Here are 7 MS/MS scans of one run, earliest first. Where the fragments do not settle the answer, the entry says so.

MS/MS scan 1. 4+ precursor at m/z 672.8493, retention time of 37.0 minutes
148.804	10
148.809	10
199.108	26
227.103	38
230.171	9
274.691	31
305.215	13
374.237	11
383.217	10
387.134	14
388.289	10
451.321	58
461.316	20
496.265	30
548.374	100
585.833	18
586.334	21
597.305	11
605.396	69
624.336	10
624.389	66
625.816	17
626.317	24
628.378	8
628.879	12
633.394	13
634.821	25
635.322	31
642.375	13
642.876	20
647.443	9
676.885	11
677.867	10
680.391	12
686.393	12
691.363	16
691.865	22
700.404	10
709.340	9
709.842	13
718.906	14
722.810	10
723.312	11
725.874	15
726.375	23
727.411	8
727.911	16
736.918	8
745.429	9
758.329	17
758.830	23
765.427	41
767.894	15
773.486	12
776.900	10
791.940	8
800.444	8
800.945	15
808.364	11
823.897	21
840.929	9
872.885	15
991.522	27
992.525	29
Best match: (+304.21)-RPSVTQGT(+79.97)GLSTQPEC(+57.02)GPK(+304.21)
Reliability: 50%
Runners-up: (+304.21)-RPSVT(+79.97)QGTGLSTQPEC(+57.02)GPK(+304.21) (confidence 35%); (+304.21)-RPS(+79.97)VTQGTGLSTQPEC(+57.02)GPK(+304.21) (confidence 5%)
Protein match: Non-lysosomal glucosylceramidase (Gba2, Q69ZF3)
Peaks accounted for under the best match:
internal PE-CO: 199.108
internal PE: 227.103
y2²⁺: 274.691
intact tag: 305.215
y4²⁺: 383.217
internal PEC(+57.02): 387.134
y1: 451.321
b1: 461.316
y6²⁺: 496.265
y2: 548.374
b9-H3PO4²⁺: 585.833
b9-H3PO4²⁺ 13C: 586.334
b8-H2O²⁺: 597.305
y3: 605.396
b9-H2O²⁺: 625.816
b9-H2O²⁺ 13C: 626.317
b3-NH3: 628.378
b9²⁺: 634.821
b9²⁺ 13C: 635.322
b10-H3PO4²⁺: 642.375
b10-H3PO4²⁺ 13C: 642.876
b10²⁺: 691.363
b10²⁺ 13C: 691.865
b11-H2O²⁺: 725.874
b11-H2O²⁺ 13C: 726.375
y4: 765.427
b13-H3PO4²⁺: 800.444
b13-H3PO4²⁺ 13C: 800.945
y6: 991.522
y6 13C: 992.525

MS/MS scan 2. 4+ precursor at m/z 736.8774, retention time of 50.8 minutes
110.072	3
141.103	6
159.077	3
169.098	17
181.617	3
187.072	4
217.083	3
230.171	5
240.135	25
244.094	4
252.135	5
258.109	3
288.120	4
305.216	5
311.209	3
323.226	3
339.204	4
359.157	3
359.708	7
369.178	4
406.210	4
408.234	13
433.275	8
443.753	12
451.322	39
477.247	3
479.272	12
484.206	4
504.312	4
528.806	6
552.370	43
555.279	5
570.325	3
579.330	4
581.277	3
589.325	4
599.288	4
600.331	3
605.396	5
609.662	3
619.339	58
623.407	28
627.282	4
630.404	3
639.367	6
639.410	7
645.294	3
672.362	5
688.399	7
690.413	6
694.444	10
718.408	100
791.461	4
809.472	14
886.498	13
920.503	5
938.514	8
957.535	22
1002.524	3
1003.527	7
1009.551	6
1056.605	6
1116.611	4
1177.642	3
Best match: (+304.21)-QADVPAAVTDAAATT(+79.97)PAAEDAATK(+304.21)
Reliability: 75%
Runners-up: (+304.21)-QADVPAAVTDAAAT(+79.97)TPAAEDAATK(+304.21) (confidence 20%)
Protein match: Neuromodulin (Gap43, P06837)
Peaks accounted for under the best match:
internal PA-CO: 141.103
internal AD-CO: 159.077
internal PA: 169.098
internal AD: 187.072
internal TD: 217.083
internal PAA: 240.135
internal DAA: 258.109
internal TDA: 288.120
intact tag: 305.216
internal VPAA: 339.204
internal TDAA: 359.157
internal PAAE: 369.178
b1: 433.275
y1: 451.322
internal PAAED: 484.206
b2: 504.312
y2: 552.370
internal PAAVTD: 555.279
y9²⁺: 589.325
y3-H2O: 605.396
b3: 619.339
y3: 623.407
a4: 690.413
y4: 694.444
b4: 718.408
y5-H2O: 791.461
y5: 809.472
b6: 886.498
y6-H2O: 920.503
y6: 938.514
b7: 957.535
y7: 1009.551
b8: 1056.605
y9: 1177.642

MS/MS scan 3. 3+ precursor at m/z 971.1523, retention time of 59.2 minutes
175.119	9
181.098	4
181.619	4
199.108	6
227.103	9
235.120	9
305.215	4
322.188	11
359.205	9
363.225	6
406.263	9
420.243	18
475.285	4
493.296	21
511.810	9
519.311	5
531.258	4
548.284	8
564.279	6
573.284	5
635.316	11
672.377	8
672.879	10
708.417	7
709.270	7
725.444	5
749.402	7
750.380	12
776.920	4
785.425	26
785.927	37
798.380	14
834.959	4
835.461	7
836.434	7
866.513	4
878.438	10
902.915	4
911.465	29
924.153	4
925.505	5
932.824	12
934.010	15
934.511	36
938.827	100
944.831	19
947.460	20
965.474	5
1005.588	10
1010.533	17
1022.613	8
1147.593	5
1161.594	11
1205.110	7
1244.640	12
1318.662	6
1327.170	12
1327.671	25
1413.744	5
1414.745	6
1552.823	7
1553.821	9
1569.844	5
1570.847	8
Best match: (+304.21)-TSPC(+57.02)QS(+79.97)PTVPEYSAPSLPIRPSR
Reliability: 95%
Modifications: a TMTpro tag on the N-terminus, carbamidomethylation on C4 and phosphorylation on S6 | Bond coverage: 12 of 22 | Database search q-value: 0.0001 | Protein match: Synaptojanin-1 (Synj1, Q8CHC4)
Peaks accounted for:
y1: 175.119
intact tag: 305.215
y3: 359.205
y6²⁺: 363.225
b1: 406.263
b2-H2O: 475.285
b2: 493.296
y9²⁺: 511.810
y12²⁺: 672.377
y12²⁺ 13C: 672.879
y6-NH3: 708.417
y6: 725.444
b4: 750.380
y14²⁺: 785.425
y14²⁺ 13C: 785.927
y15²⁺: 834.959
y15²⁺ 13C: 835.461
b5: 878.438
y17-NH3²⁺: 925.505
y17²⁺: 934.010
b6-H3PO4: 947.460
p-NH3³⁺: 965.474
y9-NH3: 1005.588
y9: 1022.613
b9-H3PO4: 1244.640
y14-NH3: 1552.823
y14-NH3 13C: 1553.821
y14: 1569.844
y14 13C: 1570.847

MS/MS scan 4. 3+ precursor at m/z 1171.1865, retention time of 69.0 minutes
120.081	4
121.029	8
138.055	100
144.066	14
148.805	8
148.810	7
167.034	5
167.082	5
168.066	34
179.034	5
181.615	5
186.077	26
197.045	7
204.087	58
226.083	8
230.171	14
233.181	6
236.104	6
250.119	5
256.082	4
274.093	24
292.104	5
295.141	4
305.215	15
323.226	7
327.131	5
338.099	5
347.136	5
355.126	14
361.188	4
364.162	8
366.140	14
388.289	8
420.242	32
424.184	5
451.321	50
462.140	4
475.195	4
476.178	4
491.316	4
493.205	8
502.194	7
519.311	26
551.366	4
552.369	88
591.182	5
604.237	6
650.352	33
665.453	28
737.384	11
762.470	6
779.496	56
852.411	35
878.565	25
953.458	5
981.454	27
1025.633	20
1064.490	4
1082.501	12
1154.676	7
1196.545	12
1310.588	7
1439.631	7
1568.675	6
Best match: (+304.21)-DVMSDETNNEETES(+79.97)PS(+79.97)QEFVNITK(+304.21)
Reliability: 60%
Runners-up: (+304.21)-DVMSDETNNEET(+79.97)ES(+79.97)PSQEFVNITK(+304.21) (confidence 30%); (+304.21)-DVMSDETNNEET(+79.97)ESPS(+79.97)QEFVNITK(+304.21) (confidence 5%)
Protein match: Microtubule-associated protein 1B (Map1b, P14873)
Peaks accounted for under the best match:
immonium F: 120.081
intact tag: 305.215
internal FVN: 361.188
b1: 420.242
y1: 451.321
a2: 491.316
b2: 519.311
y2: 552.369
b3: 650.352
y3: 665.453
b4: 737.384
y4-NH3: 762.470
y4: 779.496
b5: 852.411
y5: 878.565
a6: 953.458
b6: 981.454
y6: 1025.633
b7-H2O: 1064.490
b7: 1082.501
y7: 1154.676
b8: 1196.545
b9: 1310.588
b10: 1439.631
b11: 1568.675

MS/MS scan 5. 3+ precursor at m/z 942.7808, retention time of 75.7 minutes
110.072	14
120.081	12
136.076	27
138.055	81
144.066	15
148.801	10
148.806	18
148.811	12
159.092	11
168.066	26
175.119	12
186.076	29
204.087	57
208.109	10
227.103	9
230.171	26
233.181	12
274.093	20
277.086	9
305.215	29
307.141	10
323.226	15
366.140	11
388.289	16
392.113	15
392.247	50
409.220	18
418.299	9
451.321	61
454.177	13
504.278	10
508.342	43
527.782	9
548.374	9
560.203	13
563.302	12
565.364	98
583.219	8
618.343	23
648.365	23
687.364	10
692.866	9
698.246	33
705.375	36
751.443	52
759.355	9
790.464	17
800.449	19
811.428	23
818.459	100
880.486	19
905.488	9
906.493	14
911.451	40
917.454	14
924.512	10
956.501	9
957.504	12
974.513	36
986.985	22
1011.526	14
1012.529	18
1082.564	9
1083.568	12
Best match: (+304.21)-SPESLSS(+79.97)PAM(+15.99)EDLAMEWGGK(+304.21)
Reliability: 98%
Modifications: a TMTpro tag on the N-terminus, phosphorylation on S7, oxidation on M10 and a TMTpro tag on K20 | Bond coverage: 12 of 19 | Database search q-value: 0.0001 | Protein match: Microtubule-associated protein 1A (Map1a, Q9QYR6)
Peaks accounted for:
immonium W: 159.092
internal PE: 227.103
internal M(+15.99)E: 277.086
intact tag: 305.215
internal M(+15.99)ED: 392.113
b1: 392.247
y1: 451.321
y2: 508.342
internal PAM(+15.99)ED: 560.203
y3: 565.364
b3: 618.343
b4-H2O: 687.364
b4: 705.375
y4: 751.443
a5: 790.464
b5-H2O: 800.449
b5: 818.459
y5: 880.486
b6: 905.488
b7-H3PO4: 974.513
y6: 1011.526
y7: 1082.564

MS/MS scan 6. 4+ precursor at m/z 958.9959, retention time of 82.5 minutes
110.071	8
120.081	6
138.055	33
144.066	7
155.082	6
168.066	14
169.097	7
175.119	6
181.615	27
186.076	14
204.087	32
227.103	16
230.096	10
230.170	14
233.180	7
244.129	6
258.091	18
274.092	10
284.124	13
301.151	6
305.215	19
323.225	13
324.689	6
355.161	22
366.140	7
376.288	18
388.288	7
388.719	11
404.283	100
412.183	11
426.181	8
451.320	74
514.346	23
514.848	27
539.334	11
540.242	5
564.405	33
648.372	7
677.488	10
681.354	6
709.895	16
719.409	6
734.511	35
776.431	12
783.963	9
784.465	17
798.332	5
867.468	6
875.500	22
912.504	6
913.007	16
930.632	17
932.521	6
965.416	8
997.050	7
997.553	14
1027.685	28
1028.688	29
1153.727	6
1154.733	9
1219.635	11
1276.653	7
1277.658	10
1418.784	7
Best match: (+304.21)-VPM(+15.99)AGVGGTEGPEQLPAPC(+57.02)PSQTGS(+79.97)PPVGLIK(+304.21)
Reliability: 90%
Modifications: a TMTpro tag on the N-terminus, oxidation on M3, carbamidomethylation on C19, phosphorylation on S25 and a TMTpro tag on K32 | Bond coverage: 14 of 31 | Protein match: Ataxin-2-like protein (Atxn2l, Q7TQH0)
Peaks accounted for:
internal GP: 155.082
internal PA: 169.097
internal PE: 227.103
internal PC(+57.02)-CO: 230.096
internal PC(+57.02): 258.091
internal EGP: 284.124
intact tag: 305.215
internal PEQ: 355.161
a1: 376.288
b1: 404.283
internal GPEQ: 412.183
internal PAPC(+57.02): 426.181
y1: 451.320
y7²⁺: 514.346
y7²⁺ 13C: 514.848
y2: 564.405
b3: 648.372
y3: 677.488
b4: 719.409
y4: 734.511
b5: 776.431
y13-H3PO4²⁺: 783.963
b6: 875.500
y15-H3PO4²⁺: 912.504
y6: 930.632
b7: 932.521
y7: 1027.685
y7 13C: 1028.688
y9-H3PO4: 1153.727
b10: 1219.635
b11: 1276.653
b11 13C: 1277.658

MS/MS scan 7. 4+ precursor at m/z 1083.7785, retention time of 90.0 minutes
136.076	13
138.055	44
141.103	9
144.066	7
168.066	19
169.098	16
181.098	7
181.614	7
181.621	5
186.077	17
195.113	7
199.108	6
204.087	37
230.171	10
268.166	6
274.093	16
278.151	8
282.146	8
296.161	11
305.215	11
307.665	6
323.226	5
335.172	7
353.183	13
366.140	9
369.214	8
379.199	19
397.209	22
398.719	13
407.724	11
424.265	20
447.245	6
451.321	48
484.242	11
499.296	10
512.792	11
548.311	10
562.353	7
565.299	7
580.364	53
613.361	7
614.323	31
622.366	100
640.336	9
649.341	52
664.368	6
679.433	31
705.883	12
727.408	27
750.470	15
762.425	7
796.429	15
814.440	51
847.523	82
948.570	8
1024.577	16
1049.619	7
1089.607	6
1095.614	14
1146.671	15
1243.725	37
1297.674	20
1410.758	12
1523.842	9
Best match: (+304.21)-GHDLSPLASDILTNTS(+79.97)GSMDEGDDYLPPTTPAVEK(+304.21)
Reliability: 35%
Runners-up: (+304.21)-GHDLSPLASDILTNTSGS(+79.97)MDEGDDYLPPTTPAVEK(+304.21) (confidence 35%); (+304.21)-GHDLSPLASDILT(+79.97)NTSGSMDEGDDYLPPTTPAVEK(+304.21) (confidence 15%); (+304.21)-GHDLSPLASDILTNT(+79.97)SGSMDEGDDYLPPTTPAVEK(+304.21) (confidence 15%)
Protein match: Microtubule-associated protein 2 (Map2, P20357)
Peaks accounted for under the best match:
immonium Y: 136.076
internal PA-CO: 141.103
internal PA: 169.098
internal PT-H2O: 181.098
internal PP: 195.113
internal PT: 199.108
internal PAV: 268.166
internal PPT-H2O: 278.151
internal PPT: 296.161
intact tag: 305.215
b3²⁺: 307.665
internal SPLA: 369.214
internal PPTT: 397.209
b5-H2O²⁺: 398.719
b5²⁺: 407.724
y5²⁺: 424.265
b6-H2O²⁺: 447.245
y1: 451.321
internal PLASD: 484.242
b2: 499.296
b7²⁺: 512.792
b8²⁺: 548.311
y2-H2O: 562.353
internal PPTTPA: 565.299
y2: 580.364
y9-H2O²⁺: 613.361
b3: 614.323
y9²⁺: 622.366
b10-H2O²⁺: 640.336
b10²⁺: 649.341
y3: 679.433
b11²⁺: 705.883
b4: 727.408
y4: 750.470
b12²⁺: 762.425
b5-H2O: 796.429
b5: 814.440
y5: 847.523
y6: 948.570
b7: 1024.577
y7: 1049.619
b8: 1095.614
y8: 1146.671
y9: 1243.725
b10: 1297.674
b11: 1410.758
b12: 1523.842

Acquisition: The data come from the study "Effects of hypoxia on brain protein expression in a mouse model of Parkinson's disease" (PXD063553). Taxonomy: Mus musculus. Experimental condition: strain: C57BL/6J; material: substantia nigra; extract: phosphopeptide enrichment (Fe-NTA); method: TMTpro multiplex, Orbitrap LC-MS/MS; mixed conditions: alpha-synuclein monomer or preformed fibril injection, normoxia (21% oxygen) or hypoxia (11% oxygen). Protease: trypsin. The peptide ions were fragmented by HCD.